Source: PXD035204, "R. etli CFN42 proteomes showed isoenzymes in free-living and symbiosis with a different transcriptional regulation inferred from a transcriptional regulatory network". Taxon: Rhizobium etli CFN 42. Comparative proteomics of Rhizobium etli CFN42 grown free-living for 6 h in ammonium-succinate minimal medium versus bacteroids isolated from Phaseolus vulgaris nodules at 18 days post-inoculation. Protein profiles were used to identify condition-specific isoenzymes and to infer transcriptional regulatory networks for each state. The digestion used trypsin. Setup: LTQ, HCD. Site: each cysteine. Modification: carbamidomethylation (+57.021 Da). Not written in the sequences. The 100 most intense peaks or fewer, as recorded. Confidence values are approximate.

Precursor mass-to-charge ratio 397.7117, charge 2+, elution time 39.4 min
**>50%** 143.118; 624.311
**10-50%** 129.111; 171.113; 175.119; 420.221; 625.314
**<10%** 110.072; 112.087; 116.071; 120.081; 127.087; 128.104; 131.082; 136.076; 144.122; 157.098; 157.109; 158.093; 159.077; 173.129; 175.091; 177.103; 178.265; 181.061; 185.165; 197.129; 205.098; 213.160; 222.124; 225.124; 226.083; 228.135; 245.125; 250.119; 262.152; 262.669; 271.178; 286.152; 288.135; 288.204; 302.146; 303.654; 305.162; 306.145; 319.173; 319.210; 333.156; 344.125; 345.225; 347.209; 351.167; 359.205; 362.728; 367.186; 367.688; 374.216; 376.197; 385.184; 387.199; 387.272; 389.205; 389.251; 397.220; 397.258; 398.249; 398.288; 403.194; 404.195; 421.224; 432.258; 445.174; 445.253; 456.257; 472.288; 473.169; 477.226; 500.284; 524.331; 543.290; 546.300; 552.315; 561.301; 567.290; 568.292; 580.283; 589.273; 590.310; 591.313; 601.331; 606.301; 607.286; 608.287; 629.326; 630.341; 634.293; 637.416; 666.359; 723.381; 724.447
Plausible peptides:
#1 AVGFTGSR (almost certain, 99%)
Precursor error: +0.7 ppm
Matched intensity: 59%
Cleavages seen: 7 of 7
Protein: Probable aldehyde dehydrogenase protein (RHE_PF00534, Q2JYB3)
Residues: 236-243
Organism: Rhizobium etli
Neutral mass: 793.409 Da
Stretches of unproven order: none
Peak assignments: y1 +R = 175.119, y2 +S = 262.152, y3 +G = 319.173, y4 +T = 420.221, y5 +F = 567.290, y6 +G = 624.311, y7 +V = 723.381, b2 +AV = 171.113, b3 +G = 228.135, y1-H2O = 157.109, y1-NH3 = 158.093, y2-NH3 = 245.125, y3-NH3 = 302.146, y4-NH3 = 403.194, y6-H2O = 606.301, y6-NH3 = 607.286, y6-H2O^2 = 303.654, a2 = 143.118, VG internal = 157.098, GF-CO internal = 177.103, GF internal = 205.098, GFT-H2O internal = 288.135, GFT internal = 306.145, imm R-NH3 = 112.087, imm F = 120.081, a2 isotope = 144.122, y4-NH3 isotope = 404.195, y4 isotope = 421.224, y5 isotope = 568.292, y6-NH3 isotope = 608.287, y6 isotope = 625.314
Another precursor seems to contribute: ASLHVIR, 2+, precursor 398.25. Ions: b2 = 159.077, y2 = 288.204, y3 = 387.272, y4 = 524.331, y5 = 637.416, y6 = 724.447